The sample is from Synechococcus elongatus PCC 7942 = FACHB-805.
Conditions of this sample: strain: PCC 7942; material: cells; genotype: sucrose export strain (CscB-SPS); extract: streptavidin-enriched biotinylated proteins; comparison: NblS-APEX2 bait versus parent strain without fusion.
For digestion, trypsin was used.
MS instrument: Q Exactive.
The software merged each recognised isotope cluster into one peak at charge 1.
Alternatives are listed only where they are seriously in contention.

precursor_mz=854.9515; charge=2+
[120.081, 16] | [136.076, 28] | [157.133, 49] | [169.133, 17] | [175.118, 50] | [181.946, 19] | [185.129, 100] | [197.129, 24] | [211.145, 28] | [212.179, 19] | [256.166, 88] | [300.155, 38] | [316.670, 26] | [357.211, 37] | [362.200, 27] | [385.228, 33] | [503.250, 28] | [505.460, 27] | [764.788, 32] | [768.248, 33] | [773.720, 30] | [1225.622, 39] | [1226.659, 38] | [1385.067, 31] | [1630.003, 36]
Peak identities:
mz,ion
175.118,y1 +R
503.250,y4 +EAQ
1225.622,y11
185.129,b2 +AL
256.166,b3 +A
157.133,a2
300.155,int ALD
Hits:
  ALALDPQNAQALEAQR [0.90]
Mods: none
Molecular formula: C72H121N23O25
Theoretical neutral mass: 1707.8904 Da
Organism: Synechococcus elongatus
Measured neutral mass: 1707.888 Da
Residues the ladder does not order: A1-L2, L4-D5, P6-L12, E13-Q15